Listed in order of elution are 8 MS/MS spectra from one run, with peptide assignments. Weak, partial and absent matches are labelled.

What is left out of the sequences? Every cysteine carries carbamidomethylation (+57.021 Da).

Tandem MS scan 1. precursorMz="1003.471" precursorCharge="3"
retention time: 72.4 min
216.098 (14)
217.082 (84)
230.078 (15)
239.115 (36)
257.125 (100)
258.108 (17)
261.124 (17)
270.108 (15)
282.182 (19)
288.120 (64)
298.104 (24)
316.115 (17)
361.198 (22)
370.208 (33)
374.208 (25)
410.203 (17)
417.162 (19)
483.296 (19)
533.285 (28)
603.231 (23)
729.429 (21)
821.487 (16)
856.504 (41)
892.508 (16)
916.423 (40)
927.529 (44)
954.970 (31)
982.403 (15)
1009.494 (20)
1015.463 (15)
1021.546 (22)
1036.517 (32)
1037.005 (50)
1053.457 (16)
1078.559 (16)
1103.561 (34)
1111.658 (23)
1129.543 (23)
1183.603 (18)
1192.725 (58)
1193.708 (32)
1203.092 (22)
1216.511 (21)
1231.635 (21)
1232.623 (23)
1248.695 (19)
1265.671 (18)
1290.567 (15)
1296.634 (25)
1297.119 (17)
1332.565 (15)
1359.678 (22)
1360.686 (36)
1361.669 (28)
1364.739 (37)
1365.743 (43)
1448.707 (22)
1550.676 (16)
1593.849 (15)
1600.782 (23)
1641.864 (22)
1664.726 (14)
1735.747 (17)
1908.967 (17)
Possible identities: unassigned
Measured neutral mass: 3007.391 Da
Several fragments fit a peptide of similar m/z: LWQLLHTEPFVPALGAQTGNQAVQMVR/3 at m/z 1002.20, with y4 533.285, b7 892.508, b8 1021.546, y10 1103.561, b10 1265.671, y13 1359.678, b11 1364.739

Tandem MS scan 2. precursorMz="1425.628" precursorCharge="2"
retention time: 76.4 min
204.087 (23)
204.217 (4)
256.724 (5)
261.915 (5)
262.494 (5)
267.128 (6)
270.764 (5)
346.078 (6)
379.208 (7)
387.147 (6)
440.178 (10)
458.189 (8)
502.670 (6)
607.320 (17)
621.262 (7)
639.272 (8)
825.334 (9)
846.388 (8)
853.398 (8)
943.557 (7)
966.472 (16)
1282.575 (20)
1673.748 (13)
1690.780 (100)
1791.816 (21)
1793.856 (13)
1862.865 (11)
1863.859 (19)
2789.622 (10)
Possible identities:
1) ESSTAYDAYATPPVDSNDLMDEVFGR (90%)
Modified residues: none; Measured neutral mass: 2849.241 Da; Order taken from the database: E1-Y6, D7-A8, P12-D15, S16-D18, M20-D21, E22-V23, F24-R26
Labelled peaks:
204.087 (23) <?>
204.217 (4) <?>
256.724 (5) <?>
261.915 (5) <?>
262.494 (5) <?>
267.128 (6) <?>
270.764 (5) <?>
346.078 (6) <?>
379.208 (7) <y3>
387.147 (6) <b4-H2O>
440.178 (10) <?>
458.189 (8) <b5-H2O>
502.670 (6) <?>
607.320 (17) <y5>
621.262 (7) <b6-H2O>
639.272 (8) <b6>
825.334 (9) <b8>
846.388 (8) <?>
853.398 (8) <y7>
943.557 (7) <?>
966.472 (16) <y8>
1282.575 (20) <y11>
1673.748 (13) <y15-NH3>
1690.780 (100) <y15>
1791.816 (21) <y16>
1793.856 (13) <?>
1862.865 (11) <y17>
1863.859 (19) <y17 13C>
2789.622 (10) <?>

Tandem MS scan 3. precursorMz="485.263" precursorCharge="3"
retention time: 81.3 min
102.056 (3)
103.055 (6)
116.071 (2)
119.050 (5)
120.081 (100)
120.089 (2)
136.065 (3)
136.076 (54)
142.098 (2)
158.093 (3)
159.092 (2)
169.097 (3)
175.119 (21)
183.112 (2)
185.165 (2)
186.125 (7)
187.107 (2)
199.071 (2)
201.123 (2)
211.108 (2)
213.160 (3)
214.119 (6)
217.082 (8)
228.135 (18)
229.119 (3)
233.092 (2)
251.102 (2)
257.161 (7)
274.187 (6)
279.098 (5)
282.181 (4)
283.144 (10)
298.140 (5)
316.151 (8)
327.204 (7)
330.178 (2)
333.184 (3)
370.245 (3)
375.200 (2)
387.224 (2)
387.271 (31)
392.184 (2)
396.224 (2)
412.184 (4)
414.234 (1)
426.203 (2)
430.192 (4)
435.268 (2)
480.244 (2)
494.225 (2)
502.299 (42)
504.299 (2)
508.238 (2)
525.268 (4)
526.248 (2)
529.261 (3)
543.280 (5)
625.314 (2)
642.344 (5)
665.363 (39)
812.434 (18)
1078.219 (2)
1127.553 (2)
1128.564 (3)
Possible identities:
1) INVSEVFYDLVR (99%)
Modified residues: none; Measured neutral mass: 1452.767 Da; Order taken from the database: I1-N2
Labelled peaks:
102.056 (3) <Imm-E>
103.055 (6) <?>
116.071 (2) <?>
119.050 (5) <?>
120.081 (100) <Imm-F>
120.089 (2) <?>
136.065 (3) <?>
136.076 (54) <Imm-Y>
142.098 (2) <?>
158.093 (3) <y1-NH3>
159.092 (2) <?>
169.097 (3) <VS-H2O internal>
175.119 (21) <y1>
183.112 (2) <?>
185.165 (2) <LV-CO internal>
186.125 (7) <NV-CO internal>
187.107 (2) <VS internal>
199.071 (2) <SE-H2O internal>
201.123 (2) <EV-CO internal>
211.108 (2) <b2-NH3>
213.160 (3) <LV internal>
214.119 (6) <NV internal>
217.082 (8) <SE internal>
228.135 (18) <b2>
229.119 (3) <EV internal>
233.092 (2) <?>
251.102 (2) <YD-CO internal>
257.161 (7) <y2-NH3>
274.187 (6) <y2>
279.098 (5) <YD internal>
282.181 (4) <?>
283.144 (10) <?>
298.140 (5) <VSE-H2O internal>
316.151 (8) <VSE internal>
327.204 (7) <b3>
330.178 (2) <?>
333.184 (3) <y5^2>
370.245 (3) <y3-NH3>
375.200 (2) <?>
387.224 (2) <?>
387.271 (31) <y3>
392.184 (2) <YDL internal>
396.224 (2) <b4-H2O>
412.184 (4) <?>
414.234 (1) <b4>
426.203 (2) <?>
430.192 (4) <NVSE internal>
435.268 (2) <?>
480.244 (2) <?>
494.225 (2) <?>
502.299 (42) <y4>
504.299 (2) <?>
508.238 (2) <?>
525.268 (4) <b5-H2O>
526.248 (2) <b5-NH3>
529.261 (3) <?>
543.280 (5) <b5>
625.314 (2) <b6-NH3>
642.344 (5) <b6>
665.363 (39) <y5>
812.434 (18) <y6>
1078.219 (2) <?>
1127.553 (2) <?>
1128.564 (3) <?>

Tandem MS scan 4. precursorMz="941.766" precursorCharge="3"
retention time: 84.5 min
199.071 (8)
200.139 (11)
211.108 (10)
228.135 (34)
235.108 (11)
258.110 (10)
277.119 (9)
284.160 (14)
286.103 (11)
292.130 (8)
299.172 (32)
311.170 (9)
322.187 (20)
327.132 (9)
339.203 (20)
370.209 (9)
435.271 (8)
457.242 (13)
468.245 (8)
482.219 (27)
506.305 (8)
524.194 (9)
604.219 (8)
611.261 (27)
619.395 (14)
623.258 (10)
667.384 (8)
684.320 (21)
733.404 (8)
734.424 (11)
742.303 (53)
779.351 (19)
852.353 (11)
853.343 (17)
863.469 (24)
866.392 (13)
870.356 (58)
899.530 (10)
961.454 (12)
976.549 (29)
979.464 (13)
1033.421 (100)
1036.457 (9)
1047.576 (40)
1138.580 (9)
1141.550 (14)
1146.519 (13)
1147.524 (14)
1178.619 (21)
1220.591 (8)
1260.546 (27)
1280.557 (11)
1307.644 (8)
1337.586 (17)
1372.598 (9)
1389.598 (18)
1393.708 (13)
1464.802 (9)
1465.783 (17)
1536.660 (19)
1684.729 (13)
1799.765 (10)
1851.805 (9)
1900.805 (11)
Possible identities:
1) VQAASPIQETDFFENLYQMECFR (99%)
Modified residues: only the fixed ones; Measured neutral mass: 2822.276 Da; Order taken from the database: V1-Q2, P6-I7, Q8-F12, F22-R23
Labelled peaks:
199.071 (8) <?>
200.139 (11) <a2>
211.108 (10) <b2-NH3>
228.135 (34) <b2>
235.108 (11) <?>
258.110 (10) <QE internal>
277.119 (9) <FE internal>
284.160 (14) <?>
286.103 (11) <?>
292.130 (8) <YQ internal>
299.172 (32) <b3>
311.170 (9) <?>
322.187 (20) <y2>
327.132 (9) <?>
339.203 (20) <PIQ internal>
370.209 (9) <b4>
435.271 (8) <?>
457.242 (13) <b5>
468.245 (8) <PIQE internal>
482.219 (27) <y3>
506.305 (8) <?>
524.194 (9) <?>
604.219 (8) <?>
611.261 (27) <y4>
619.395 (14) <?>
623.258 (10) <?>
667.384 (8) <b7>
684.320 (21) <PIQETD internal>
733.404 (8) <?>
734.424 (11) <?>
742.303 (53) <y5>
779.351 (19) <?>
852.353 (11) <y6-H2O>
853.343 (17) <y6-NH3>
863.469 (24) <?>
866.392 (13) <?>
870.356 (58) <y6>
899.530 (10) <?>
961.454 (12) <?>
976.549 (29) <?>
979.464 (13) <?>
1033.421 (100) <y7>
1036.457 (9) <?>
1047.576 (40) <?>
1138.580 (9) <?>
1141.550 (14) <?>
1146.519 (13) <y8>
1147.524 (14) <y8 13C>
1178.619 (21) <?>
1220.591 (8) <?>
1260.546 (27) <y9>
1280.557 (11) <?>
1307.644 (8) <?>
1337.586 (17) <?>
1372.598 (9) <?>
1389.598 (18) <y10>
1393.708 (13) <?>
1464.802 (9) <?>
1465.783 (17) <?>
1536.660 (19) <y11>
1684.729 (13) <?>
1799.765 (10) <?>
1851.805 (9) <?>
1900.805 (11) <?>

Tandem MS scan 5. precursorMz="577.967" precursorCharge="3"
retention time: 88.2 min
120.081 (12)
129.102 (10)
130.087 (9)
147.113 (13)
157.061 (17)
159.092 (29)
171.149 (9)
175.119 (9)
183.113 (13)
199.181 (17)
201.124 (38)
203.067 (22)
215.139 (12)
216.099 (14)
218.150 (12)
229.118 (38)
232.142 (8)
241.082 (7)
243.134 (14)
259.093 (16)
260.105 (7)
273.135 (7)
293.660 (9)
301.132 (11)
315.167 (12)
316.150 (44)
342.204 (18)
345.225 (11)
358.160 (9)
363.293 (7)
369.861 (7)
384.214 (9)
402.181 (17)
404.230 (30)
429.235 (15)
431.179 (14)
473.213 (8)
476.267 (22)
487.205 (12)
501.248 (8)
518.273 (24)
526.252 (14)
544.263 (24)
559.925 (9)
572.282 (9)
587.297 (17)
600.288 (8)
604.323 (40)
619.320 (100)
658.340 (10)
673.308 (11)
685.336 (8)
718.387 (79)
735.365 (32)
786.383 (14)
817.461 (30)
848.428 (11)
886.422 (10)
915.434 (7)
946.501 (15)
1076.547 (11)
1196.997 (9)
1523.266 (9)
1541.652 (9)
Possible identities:
1) SDLIDLEEVVTNWAK (99%)
Modified residues: none; Measured neutral mass: 1730.879 Da; Order taken from the database: S1-D2, L6-E7
Labelled peaks:
120.081 (12) <?>
129.102 (10) <y1-H2O>
130.087 (9) <y1-NH3>
147.113 (13) <y1>
157.061 (17) <?>
159.092 (29) <Imm-W>
171.149 (9) <?>
175.119 (9) <?>
183.113 (13) <?>
199.181 (17) <?>
201.124 (38) <y2-NH3>
203.067 (22) <b2>
215.139 (12) <LE-CO internal>
216.099 (14) <TN internal>
218.150 (12) <y2>
229.118 (38) <DL internal>
232.142 (8) <?>
241.082 (7) <EE-H2O internal>
243.134 (14) <LE internal>
259.093 (16) <EE internal>
260.105 (7) <?>
273.135 (7) <NW-CO internal>
293.660 (9) <?>
301.132 (11) <NW internal>
315.167 (12) <VTN internal>
316.150 (44) <b3>
342.204 (18) <DLI internal>
345.225 (11) <?>
358.160 (9) <DLE internal>
363.293 (7) <?>
369.861 (7) <?>
384.214 (9) <?>
402.181 (17) <TNW internal>
404.230 (30) <y3>
429.235 (15) <b4>
431.179 (14) <?>
473.213 (8) <TNWA internal>
476.267 (22) <?>
487.205 (12) <DLEE internal>
501.248 (8) <y4-NH3>
518.273 (24) <y4>
526.252 (14) <b5-H2O>
544.263 (24) <b5>
559.925 (9) <?>
572.282 (9) <?>
587.297 (17) <?>
600.288 (8) <?>
604.323 (40) <?>
619.320 (100) <y5>
658.340 (10) <?>
673.308 (11) <?>
685.336 (8) <?>
718.387 (79) <y6>
735.365 (32) <?>
786.383 (14) <b7>
817.461 (30) <y7>
848.428 (11) <?>
886.422 (10) <?>
915.434 (7) <b8>
946.501 (15) <y8>
1076.547 (11) <?>
1196.997 (9) <?>
1523.266 (9) <?>
1541.652 (9) <?>

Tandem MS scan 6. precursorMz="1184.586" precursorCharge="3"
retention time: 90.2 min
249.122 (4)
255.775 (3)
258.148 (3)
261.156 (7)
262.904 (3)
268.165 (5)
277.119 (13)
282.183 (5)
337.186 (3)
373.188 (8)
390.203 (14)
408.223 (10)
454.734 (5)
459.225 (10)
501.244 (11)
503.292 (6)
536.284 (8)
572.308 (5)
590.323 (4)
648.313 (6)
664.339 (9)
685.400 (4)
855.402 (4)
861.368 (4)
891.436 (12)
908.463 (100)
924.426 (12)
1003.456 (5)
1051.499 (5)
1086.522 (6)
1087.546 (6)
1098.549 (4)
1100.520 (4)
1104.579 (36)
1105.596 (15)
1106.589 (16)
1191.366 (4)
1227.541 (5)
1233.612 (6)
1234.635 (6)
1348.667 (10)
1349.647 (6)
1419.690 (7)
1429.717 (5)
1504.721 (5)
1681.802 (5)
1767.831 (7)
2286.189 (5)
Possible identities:
1) FELLSLADNTVGWGPLASSSSADEPVPFQQFNK (90%)
Modified residues: none; Measured neutral mass: 3550.736 Da; Order taken from the database: F1-E2, L6-T10, V11-A17, E24-V26, P27-F28, N32-K33
Labelled peaks:
249.122 (4) <a2>
255.775 (3) <?>
258.148 (3) <TVG internal>
261.156 (7) <y2>
262.904 (3) <?>
268.165 (5) <GPL internal>
277.119 (13) <b2>
282.183 (5) <PLA internal>
337.186 (3) <?>
373.188 (8) <PFQ internal>
390.203 (14) <b3>
408.223 (10) <y3>
454.734 (5) <y7^2>
459.225 (10) <?>
501.244 (11) <PFQQ internal>
503.292 (6) <b4>
536.284 (8) <y4>
572.308 (5) <b5-H2O>
590.323 (4) <b5>
648.313 (6) <PFQQF internal>
664.339 (9) <y5>
685.400 (4) <b6-H2O>
855.402 (4) <?>
861.368 (4) <?>
891.436 (12) <y7-NH3>
908.463 (100) <y7>
924.426 (12) <?>
1003.456 (5) <?>
1051.499 (5) <?>
1086.522 (6) <?>
1087.546 (6) <b10-NH3>
1098.549 (4) <?>
1100.520 (4) <?>
1104.579 (36) <b10>
1105.596 (15) <?>
1106.589 (16) <?>
1191.366 (4) <?>
1227.541 (5) <?>
1233.612 (6) <y10>
1234.635 (6) <?>
1348.667 (10) <y11>
1349.647 (6) <?>
1419.690 (7) <y12>
1429.717 (5) <b13-NH3>
1504.721 (5) <?>
1681.802 (5) <?>
1767.831 (7) <y16>
2286.189 (5) <?>

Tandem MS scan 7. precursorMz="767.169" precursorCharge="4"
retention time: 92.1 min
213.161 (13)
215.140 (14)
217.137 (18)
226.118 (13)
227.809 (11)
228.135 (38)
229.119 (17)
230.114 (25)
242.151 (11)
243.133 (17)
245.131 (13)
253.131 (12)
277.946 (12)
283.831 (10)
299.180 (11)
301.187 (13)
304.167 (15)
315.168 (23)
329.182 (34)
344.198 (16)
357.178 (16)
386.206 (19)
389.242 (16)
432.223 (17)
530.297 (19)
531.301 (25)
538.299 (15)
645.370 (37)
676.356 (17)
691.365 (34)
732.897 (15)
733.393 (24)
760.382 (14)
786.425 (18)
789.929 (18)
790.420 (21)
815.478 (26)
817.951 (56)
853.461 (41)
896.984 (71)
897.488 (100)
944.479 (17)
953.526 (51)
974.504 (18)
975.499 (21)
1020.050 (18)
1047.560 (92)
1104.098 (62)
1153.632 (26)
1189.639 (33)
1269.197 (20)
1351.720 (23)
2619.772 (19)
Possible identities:
1) AGVFGVSAAVLGMLSAGLIGGHRPSEELLEK (90%)
Modified residues: none; Measured neutral mass: 3064.647 Da; Order taken from the database: A1-V3, F4-G5, S7-V10, G12-M13, G17-L18, G20-S25, E26-L28, L29-K31
Labelled peaks:
213.161 (13) <VL internal>
215.140 (14) <EL-CO internal>
217.137 (18) <ML-CO internal>
226.118 (13) <?>
227.809 (11) <?>
228.135 (38) <b3>
229.119 (17) <?>
230.114 (25) <SAA internal>
242.151 (11) <AAV internal>
243.133 (17) <EL internal>
245.131 (13) <ML internal>
253.131 (12) <?>
277.946 (12) <?>
283.831 (10) <?>
299.180 (11) <?>
301.187 (13) <?>
304.167 (15) <GVF internal>
315.168 (23) <GVSA internal>
329.182 (34) <VSAA internal>
344.198 (16) <?>
357.178 (16) <?>
386.206 (19) <?>
389.242 (16) <y3>
432.223 (17) <b5>
530.297 (19) <?>
531.301 (25) <b6>
538.299 (15) <?>
645.370 (37) <?>
676.356 (17) <y12^2>
691.365 (34) <?>
732.897 (15) <y13^2>
733.393 (24) <y13^2 13C>
760.382 (14) <?>
786.425 (18) <?>
789.929 (18) <?>
790.420 (21) <?>
815.478 (26) <?>
817.951 (56) <y15^2>
853.461 (41) <y16^2>
896.984 (71) <y17^2>
897.488 (100) <y17^2 13C>
944.479 (17) <?>
953.526 (51) <y18^2>
974.504 (18) <?>
975.499 (21) <?>
1020.050 (18) <?>
1047.560 (92) <y20^2>
1104.098 (62) <y21^2>
1153.632 (26) <b25^2>
1189.639 (33) <?>
1269.197 (20) <?>
1351.720 (23) <?>
2619.772 (19) <?>

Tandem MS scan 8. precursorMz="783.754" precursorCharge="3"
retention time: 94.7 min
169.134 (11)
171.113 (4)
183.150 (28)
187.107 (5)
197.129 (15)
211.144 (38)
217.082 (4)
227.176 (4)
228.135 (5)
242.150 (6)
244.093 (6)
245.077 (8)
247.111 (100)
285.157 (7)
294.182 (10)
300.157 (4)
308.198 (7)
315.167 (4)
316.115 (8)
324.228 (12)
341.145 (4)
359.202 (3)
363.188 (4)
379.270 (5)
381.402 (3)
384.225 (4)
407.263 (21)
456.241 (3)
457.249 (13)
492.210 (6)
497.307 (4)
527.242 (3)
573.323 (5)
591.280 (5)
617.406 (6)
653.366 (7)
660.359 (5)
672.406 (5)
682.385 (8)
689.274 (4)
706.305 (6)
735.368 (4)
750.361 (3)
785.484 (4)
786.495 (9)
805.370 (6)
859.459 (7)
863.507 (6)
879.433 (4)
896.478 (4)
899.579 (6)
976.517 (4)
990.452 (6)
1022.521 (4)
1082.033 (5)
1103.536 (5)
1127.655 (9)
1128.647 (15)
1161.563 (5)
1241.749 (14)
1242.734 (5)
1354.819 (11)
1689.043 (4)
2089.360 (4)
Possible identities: not identified
Measured neutral mass: 2348.240 Da

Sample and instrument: The protease used was trypsin. Tandem mass spectra were obtained by HCD.